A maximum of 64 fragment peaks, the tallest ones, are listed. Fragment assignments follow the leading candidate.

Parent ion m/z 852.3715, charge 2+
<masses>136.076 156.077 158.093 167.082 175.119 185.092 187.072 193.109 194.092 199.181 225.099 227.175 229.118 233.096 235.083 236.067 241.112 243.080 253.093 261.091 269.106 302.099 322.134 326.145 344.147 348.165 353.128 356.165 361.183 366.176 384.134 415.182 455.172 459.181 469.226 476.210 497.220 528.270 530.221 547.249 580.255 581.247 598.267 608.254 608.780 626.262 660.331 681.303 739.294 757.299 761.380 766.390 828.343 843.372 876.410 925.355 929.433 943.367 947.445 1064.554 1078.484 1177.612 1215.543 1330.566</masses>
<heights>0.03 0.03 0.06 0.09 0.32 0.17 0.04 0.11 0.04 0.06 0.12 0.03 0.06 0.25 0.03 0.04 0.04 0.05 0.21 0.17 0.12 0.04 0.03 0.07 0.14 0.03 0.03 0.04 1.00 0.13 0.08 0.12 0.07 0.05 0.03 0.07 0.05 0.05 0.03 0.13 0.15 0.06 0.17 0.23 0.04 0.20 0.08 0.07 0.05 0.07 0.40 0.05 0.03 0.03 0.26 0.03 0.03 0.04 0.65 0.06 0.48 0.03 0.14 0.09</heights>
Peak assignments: {"158.093": "y1-NH3+", "175.119": "y1+", "187.072": "internal AD", "225.099": "internal DH-CO", "229.118": "internal LD", "233.096": "a2+", "241.112": "internal HM-CO", "243.080": "b2-H2O+", "253.093": "internal DH", "261.091": "b2+", "269.106": "internal HM", "302.099": "internal DGE", "356.165": "b3-H2O+", "361.183": "y3+", "366.176": "internal LDH", "384.134": "internal DHM", "455.172": "internal DHMA", "459.181": "y4-NH3+", "476.210": "y4+", "497.220": "internal MLDH", "530.221": "y5-NH3+", "547.249": "y5+", "598.267": "a5+", "608.254": "b5-H2O+", "626.262": "b5+", "660.331": "y6+", "739.294": "b6-H2O+", "757.299": "b6+", "761.380": "y7+", "828.343": "b7+", "843.372": "p-H2O++", "876.410": "y8+", "925.355": "b8-H2O+", "929.433": "y9-H2O+", "943.367": "b8+", "947.445": "y9+", "1078.484": "y10+", "1215.543": "y11+", "1330.566": "y12+"}
Top hit: EMLDHMADTLADGER
Reliability: 99%
Next best: none found
PTMs: none; Molecular formula: C68H110N20O27S2; Error: -0.4 ppm; Intensity explained: 79%; Cleavages seen: 12 of 14; Protein: Integration host factor subunit beta (ihfB, B4ET28); Protein's organism: Proteus mirabilis; Residues the ladder does not order: E1-M2, G13-E14

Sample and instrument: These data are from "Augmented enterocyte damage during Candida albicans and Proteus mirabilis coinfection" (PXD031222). The study's record names Candida albicans and Proteus mirabilis HI4320. Sample conditions: strain: HI4320; medium: KBM cell culture medium; treatment: none (unconditioned medium); time: 5 h. Peptides were produced with trypsin as the protease. Spectra from Q Exactive HF.